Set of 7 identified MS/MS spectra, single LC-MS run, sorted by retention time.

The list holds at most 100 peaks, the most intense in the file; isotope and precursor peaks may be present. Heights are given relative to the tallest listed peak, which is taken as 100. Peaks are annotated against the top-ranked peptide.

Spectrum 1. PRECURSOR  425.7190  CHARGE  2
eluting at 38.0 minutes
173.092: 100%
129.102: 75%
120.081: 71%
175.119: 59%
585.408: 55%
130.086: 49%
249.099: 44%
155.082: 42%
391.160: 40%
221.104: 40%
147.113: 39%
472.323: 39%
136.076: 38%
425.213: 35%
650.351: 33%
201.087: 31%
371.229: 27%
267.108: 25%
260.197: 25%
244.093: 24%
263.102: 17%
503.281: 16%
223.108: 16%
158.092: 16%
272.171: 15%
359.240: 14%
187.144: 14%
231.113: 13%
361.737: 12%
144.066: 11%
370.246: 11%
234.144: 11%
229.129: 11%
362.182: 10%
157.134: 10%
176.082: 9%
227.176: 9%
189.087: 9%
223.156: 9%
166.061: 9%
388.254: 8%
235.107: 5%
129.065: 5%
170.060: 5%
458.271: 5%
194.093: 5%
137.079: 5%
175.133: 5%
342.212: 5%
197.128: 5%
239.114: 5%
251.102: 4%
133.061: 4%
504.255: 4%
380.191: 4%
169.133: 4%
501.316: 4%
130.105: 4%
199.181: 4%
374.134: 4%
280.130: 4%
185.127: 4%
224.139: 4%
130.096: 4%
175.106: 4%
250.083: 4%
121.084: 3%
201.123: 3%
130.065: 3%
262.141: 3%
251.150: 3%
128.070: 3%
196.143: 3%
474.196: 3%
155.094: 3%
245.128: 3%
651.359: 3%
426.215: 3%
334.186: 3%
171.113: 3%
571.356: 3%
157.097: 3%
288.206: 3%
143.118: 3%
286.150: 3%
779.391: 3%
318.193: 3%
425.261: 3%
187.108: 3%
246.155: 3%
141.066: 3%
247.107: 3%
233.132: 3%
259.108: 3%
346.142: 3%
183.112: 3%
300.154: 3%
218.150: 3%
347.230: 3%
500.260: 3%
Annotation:
147.113,y1 +K
260.197,y2 +L
388.254,y3 +Q
503.281,y4 +D
650.351,y5 +F
779.391,y6 +E
201.087,b2 +AE
129.102,y1-H2O
130.086,y1-NH3
370.246,y3-H2O
371.229,y3-NH3
173.092,a2
391.160,int FDQ
120.081,Imm-F
121.084,Imm-F isotope
651.359,y5 isotope
First choice: AEFDQLK, probability 99%
Source protein: Glutaredoxin domain-containing protein (TDE_2752, Q73J24); Neutral mass: 849.423 Da

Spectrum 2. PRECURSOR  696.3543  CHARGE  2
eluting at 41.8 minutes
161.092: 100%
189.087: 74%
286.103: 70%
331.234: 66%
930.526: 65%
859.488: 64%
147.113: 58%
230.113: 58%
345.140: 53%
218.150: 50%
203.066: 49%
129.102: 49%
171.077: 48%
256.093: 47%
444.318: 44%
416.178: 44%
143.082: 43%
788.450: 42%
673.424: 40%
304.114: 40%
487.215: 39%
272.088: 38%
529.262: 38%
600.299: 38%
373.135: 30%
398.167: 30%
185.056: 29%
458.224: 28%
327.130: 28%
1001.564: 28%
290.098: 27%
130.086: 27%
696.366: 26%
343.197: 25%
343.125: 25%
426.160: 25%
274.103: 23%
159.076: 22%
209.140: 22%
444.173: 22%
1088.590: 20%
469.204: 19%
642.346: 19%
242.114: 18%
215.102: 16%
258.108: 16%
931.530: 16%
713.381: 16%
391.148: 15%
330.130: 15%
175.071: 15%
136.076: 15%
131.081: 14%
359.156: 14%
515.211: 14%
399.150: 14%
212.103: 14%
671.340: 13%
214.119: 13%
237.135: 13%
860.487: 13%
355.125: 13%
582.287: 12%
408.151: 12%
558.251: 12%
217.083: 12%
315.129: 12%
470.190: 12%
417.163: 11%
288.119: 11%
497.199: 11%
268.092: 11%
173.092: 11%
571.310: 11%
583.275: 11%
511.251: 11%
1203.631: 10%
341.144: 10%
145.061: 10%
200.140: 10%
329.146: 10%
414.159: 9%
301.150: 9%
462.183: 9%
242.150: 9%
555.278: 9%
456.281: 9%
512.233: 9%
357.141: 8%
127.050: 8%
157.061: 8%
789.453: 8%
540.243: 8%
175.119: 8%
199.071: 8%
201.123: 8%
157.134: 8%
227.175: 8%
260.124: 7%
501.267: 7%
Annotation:
147.113,y1 +K
218.150,y2 +A
331.234,y3 +L
444.318,y4 +I
673.424,y6 +TQ
788.450,y7 +D
859.488,y8 +A
930.526,y9 +A
1001.564,y10 +A
1088.590,y11 +S
1203.631,y12 +D
189.087,b2 +TS
304.114,b3 +D
391.148,b4 +S
462.183,b5 +A
129.102,y1-H2O
130.086,y1-NH3
200.140,y2-H2O
201.123,y2-NH3
171.077,b2-H2O
286.103,b3-H2O
373.135,b4-H2O
444.173,b5-H2O
515.211,b6-H2O
161.092,a2
131.081,int SA-CO
143.082,int AA
159.076,int SA
175.071,int SD-CO
185.056,int SD-H2O
199.071,int DT-H2O
203.066,int SD
212.103,int TQ-H2O
214.119,int AAA
217.083,int DT
227.175,int IL
230.113,int TQ
242.150,int QI
256.093,int DSA-H2O
258.108,int AAD
272.088,int SDS-H2O
274.103,int DSA
288.119,int ADT
290.098,int SDS
301.150,int SAAA
327.130,int DTQ-H2O
329.146,int AAAD
343.197,int TQI
345.140,int DTQ
359.156,int AADT
416.178,int ADTQ
456.281,int TQIL
458.224,int DTQI
789.453,y7 isotope
860.487,y8 isotope
931.530,y9 isotope
First choice: TSDSAAADTQILAK, probability 99%
Source protein: TPR domain protein (TDE_1127, Q73NM5); Neutral mass: 1390.694 Da

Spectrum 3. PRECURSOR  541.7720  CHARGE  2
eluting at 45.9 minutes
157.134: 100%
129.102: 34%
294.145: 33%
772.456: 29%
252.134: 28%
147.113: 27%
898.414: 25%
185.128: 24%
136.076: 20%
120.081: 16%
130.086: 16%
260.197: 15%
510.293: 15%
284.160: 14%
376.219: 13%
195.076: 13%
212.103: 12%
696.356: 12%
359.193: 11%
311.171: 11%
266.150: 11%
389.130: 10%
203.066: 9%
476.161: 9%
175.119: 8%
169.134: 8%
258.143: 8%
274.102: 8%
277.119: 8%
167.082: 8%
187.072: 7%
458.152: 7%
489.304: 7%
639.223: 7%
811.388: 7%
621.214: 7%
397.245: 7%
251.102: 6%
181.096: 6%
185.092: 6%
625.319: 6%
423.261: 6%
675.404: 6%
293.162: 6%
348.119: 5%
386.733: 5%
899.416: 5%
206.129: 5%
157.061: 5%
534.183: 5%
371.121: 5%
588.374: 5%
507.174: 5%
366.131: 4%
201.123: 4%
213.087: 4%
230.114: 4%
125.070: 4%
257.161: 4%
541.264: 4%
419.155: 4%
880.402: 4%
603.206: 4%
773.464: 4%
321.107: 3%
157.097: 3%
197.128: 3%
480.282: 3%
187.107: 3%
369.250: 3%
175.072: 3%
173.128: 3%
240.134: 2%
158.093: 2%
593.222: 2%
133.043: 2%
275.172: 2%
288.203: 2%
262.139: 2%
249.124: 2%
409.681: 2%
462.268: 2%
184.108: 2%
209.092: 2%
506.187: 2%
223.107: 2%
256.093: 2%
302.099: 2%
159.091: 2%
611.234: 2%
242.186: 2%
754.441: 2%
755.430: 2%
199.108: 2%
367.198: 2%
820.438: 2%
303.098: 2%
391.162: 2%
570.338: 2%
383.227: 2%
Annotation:
147.113,y1 +K
260.197,y2 +I
423.261,y3 +Y
510.293,y4 +S
625.319,y5 +D
696.356,y6 +A
811.388,y7 +D
898.414,y8 +S
185.128,b2 +AL
129.102,y1-H2O
130.086,y1-NH3
242.186,y2-H2O
880.402,y8-H2O
157.134,a2
256.093,int SDA-H2O
274.102,int SDA
302.099,int DAD
348.119,int DSY-H2O
366.131,int DSY
389.130,int SDAD
136.076,Imm-Y
899.416,y8 isotope
First choice: ALSDADSYIK, probability 99%
Source protein: TPR domain protein (TDE_1127, Q73NM5); Neutral mass: 1081.529 Da

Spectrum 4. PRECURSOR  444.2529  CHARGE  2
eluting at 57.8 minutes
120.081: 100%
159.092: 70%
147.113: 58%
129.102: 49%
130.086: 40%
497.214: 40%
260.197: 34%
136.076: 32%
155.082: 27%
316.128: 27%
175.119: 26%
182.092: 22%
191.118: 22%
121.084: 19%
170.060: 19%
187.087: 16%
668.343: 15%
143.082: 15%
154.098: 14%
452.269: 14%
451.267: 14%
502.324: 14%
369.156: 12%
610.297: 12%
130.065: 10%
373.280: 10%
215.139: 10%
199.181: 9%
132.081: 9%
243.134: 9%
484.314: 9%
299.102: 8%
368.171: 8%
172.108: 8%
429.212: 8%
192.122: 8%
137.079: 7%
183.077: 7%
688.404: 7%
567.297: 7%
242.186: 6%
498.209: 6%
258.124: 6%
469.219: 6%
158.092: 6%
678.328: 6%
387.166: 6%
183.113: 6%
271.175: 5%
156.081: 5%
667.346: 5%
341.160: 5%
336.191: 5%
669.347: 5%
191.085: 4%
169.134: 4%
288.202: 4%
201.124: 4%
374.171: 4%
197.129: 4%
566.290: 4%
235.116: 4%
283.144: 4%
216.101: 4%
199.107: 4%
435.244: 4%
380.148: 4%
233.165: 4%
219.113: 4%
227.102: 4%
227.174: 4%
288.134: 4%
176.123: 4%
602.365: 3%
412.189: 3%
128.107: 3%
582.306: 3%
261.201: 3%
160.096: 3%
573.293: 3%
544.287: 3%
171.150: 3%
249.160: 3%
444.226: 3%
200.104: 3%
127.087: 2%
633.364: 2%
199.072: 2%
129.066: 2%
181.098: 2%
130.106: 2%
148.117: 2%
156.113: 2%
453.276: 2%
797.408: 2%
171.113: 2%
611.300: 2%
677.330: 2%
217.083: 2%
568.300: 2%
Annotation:
147.113,y1 +K
260.197,y2 +L
373.280,y3 +I
502.324,y4 +E
688.404,y5 +W
200.104,b2 +QA
129.102,y1-H2O
130.086,y1-NH3
242.186,y2-H2O
484.314,y4-H2O
336.191,y5-NH3++
182.092,b2-H2O
183.077,b2-NH3
368.171,b3-H2O
369.156,b3-NH3
497.214,b4-H2O
610.297,b5-H2O
172.108,a2
435.244,precursor-H2O++
387.166,int AWE
429.212,int WEI
159.092,Imm-W
130.106,y1-H2O isotope
148.117,y1 isotope
160.096,Imm-W isotope
261.201,y2 isotope
611.300,b5-H2O isotope
First choice: QAWEILK, probability 99%
Source protein: Uncharacterized protein TP-0789 domain-containing protein (TDE_1849, Q73LL3); Neutral mass: 886.491 Da

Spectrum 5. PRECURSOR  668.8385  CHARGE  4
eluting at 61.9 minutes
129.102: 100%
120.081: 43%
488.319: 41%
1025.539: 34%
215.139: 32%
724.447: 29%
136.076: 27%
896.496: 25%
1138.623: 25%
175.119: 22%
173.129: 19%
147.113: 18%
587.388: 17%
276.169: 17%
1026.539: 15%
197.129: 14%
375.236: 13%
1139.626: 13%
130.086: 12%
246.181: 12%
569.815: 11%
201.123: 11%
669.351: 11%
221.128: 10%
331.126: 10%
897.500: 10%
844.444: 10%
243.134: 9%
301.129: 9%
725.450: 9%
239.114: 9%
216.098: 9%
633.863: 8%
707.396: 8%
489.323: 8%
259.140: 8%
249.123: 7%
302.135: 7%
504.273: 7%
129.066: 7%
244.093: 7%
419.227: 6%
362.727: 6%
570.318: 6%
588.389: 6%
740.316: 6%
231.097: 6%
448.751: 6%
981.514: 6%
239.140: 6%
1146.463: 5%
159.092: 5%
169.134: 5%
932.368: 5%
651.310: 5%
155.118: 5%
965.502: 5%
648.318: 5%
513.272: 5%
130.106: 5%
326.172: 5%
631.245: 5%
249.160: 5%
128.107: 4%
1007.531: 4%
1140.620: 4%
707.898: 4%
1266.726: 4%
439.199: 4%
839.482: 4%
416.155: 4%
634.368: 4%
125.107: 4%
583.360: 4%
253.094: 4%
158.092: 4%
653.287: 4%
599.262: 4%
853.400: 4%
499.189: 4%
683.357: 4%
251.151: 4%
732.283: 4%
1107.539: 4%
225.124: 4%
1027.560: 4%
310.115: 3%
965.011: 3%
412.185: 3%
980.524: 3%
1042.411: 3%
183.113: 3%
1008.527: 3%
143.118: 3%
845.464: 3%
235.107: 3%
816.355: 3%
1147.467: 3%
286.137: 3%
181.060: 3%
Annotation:
175.119,y1 +R
276.169,y2 +T
375.236,y3 +V
488.319,y4 +L
587.388,y5 +V
724.447,y6 +H
362.727,y6++
839.482,y7 +D
896.496,y8 +G
448.751,y8++
1025.539,y9 +E
513.272,y9++
1138.623,y10 +I
569.815,y10++
1266.726,y11 +K
633.863,y11++
707.396,y12++ +F
965.011,y17++
201.123,b2 +LS
158.092,y1-NH3
259.140,y2-NH3
1007.531,y9-H2O
504.273,y9-H2O++
183.113,b2-H2O
173.129,a2
215.139,int IE-CO
216.098,int SQ
225.124,int IE-H2O
231.097,int TE
239.114,int HT
243.134,int IE
244.093,int QD
253.094,int DH
286.137,int AVD
301.129,int YH
302.135,int TEA
310.115,int GDH
331.126,int SQD
416.155,int DYH
120.081,Imm-F
136.076,Imm-Y
489.323,y4 isotope
570.318,y10++ isotope
588.389,y5 isotope
634.368,y11++ isotope
707.898,y12++ isotope
725.450,y6 isotope
897.500,y8 isotope
1008.527,y9-H2O isotope
1026.539,y9 isotope
1139.626,y10 isotope
1140.620,y10 2nd isotope
First choice: LSQDYHTEAVDFKIEGDHVLVTR, probability 99%
Source protein: Large ribosomal subunit protein uL6 (rplF, Q73PL7); Neutral mass: 2671.325 Da

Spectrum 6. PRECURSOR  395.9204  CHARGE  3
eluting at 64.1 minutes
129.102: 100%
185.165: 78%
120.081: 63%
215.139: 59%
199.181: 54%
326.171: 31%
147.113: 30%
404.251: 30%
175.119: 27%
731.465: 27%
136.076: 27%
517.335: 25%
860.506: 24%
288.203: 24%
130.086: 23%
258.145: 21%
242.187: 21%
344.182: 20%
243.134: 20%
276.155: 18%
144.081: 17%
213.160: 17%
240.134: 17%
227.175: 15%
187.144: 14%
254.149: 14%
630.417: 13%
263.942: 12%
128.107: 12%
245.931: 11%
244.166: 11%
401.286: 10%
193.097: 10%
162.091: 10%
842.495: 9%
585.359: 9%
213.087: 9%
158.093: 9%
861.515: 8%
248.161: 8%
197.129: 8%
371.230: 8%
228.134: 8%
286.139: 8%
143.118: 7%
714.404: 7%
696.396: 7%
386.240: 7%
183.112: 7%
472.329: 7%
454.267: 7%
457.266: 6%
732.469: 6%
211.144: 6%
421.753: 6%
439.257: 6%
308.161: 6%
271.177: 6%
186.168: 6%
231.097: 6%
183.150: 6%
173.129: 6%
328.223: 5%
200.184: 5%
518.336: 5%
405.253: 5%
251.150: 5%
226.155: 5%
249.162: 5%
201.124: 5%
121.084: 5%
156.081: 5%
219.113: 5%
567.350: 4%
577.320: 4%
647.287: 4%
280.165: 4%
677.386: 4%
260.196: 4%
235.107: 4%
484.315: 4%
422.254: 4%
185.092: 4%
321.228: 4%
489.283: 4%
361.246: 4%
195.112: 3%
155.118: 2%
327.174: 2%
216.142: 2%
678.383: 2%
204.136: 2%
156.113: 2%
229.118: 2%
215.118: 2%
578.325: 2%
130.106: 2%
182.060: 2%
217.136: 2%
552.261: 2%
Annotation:
147.113,y1 +K
276.155,y2 +E
404.251,y3 +K
517.335,y4 +L
630.417,y5 +L
731.465,y6 +T
860.506,y7 +E
213.160,b2 +VL
129.102,y1-H2O
130.086,y1-NH3
258.145,y2-H2O
386.240,y3-H2O
842.495,y7-H2O
421.753,y7-H2O++
185.165,a2
326.171,int IET-H2O
328.223,int TLL
344.182,int IET
371.230,int LKE
457.266,int LIET
484.315,int LLKE
130.106,y1-H2O isotope
186.168,a2 isotope
327.174,int IET-H2O isotope
405.253,y3 isotope
422.254,y7-H2O++ isotope
518.336,y4 isotope
732.469,y6 isotope
861.515,y7 isotope
First choice: VLIETLLKEK, probability 99%
Source protein: Trigger factor (tig, Q73M39); Neutral mass: 1184.739 Da

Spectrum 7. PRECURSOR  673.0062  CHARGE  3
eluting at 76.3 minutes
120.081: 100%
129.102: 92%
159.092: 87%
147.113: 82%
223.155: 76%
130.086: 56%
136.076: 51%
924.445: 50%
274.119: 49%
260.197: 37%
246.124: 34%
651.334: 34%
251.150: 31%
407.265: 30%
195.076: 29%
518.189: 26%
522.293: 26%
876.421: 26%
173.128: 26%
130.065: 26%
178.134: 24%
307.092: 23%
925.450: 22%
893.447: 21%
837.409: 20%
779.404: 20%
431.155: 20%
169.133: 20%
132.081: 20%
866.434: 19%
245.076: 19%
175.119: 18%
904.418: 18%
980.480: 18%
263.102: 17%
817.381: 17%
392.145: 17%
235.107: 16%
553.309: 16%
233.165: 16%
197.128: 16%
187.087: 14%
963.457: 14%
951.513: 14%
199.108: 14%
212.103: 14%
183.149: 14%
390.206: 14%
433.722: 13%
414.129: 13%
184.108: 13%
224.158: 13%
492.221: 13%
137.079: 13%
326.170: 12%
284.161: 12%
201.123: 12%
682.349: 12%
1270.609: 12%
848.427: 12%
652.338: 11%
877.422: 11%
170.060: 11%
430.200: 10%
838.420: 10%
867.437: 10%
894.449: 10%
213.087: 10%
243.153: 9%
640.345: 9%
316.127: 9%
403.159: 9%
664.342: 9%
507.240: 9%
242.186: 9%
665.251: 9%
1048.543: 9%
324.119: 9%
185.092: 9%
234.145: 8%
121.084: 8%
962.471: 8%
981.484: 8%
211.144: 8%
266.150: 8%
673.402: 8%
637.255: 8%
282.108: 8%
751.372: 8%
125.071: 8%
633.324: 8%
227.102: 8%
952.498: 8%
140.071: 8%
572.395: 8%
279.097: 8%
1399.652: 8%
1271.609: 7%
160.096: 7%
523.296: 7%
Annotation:
147.113,y1 +K
260.197,y2 +I
407.265,y3 +F
522.293,y4 +D
651.334,y5 +E
326.170,y5++
837.409,y6 +W
924.445,y7 +S
212.103,b2 +NP
893.447,b8
980.480,b9 +S
129.102,y1-H2O
130.086,y1-NH3
242.186,y2-H2O
633.324,y5-H2O
195.076,b2-NH3
324.119,b3-NH3
876.421,b8-NH3
962.471,b9-H2O
963.457,b9-NH3
184.108,a2
392.145,int EDF
403.159,int SWE
431.155,int WED
518.189,int SWED
120.081,Imm-F
159.092,Imm-W
121.084,Imm-F isotope
160.096,Imm-W isotope
523.296,y4 isotope
652.338,y5 isotope
838.420,y6 isotope
877.422,b8-NH3 isotope
894.449,b8 isotope
925.450,y7 isotope
981.484,b9 isotope
First choice: NPEARPIDSISWEDFIK, probability 99%
Source protein: Uridylate kinase (TDE_2085, Q73KY2); Neutral mass: 2015.997 Da

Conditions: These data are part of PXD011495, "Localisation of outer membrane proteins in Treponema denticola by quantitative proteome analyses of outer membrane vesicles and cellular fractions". Sample organism: Treponema denticola ATCC 35405. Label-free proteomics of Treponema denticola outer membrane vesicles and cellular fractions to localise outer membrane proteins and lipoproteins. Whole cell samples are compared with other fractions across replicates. The sample: strain: ATCC 35405. The sample was digested using trypsin. Instrument = Q Exactive.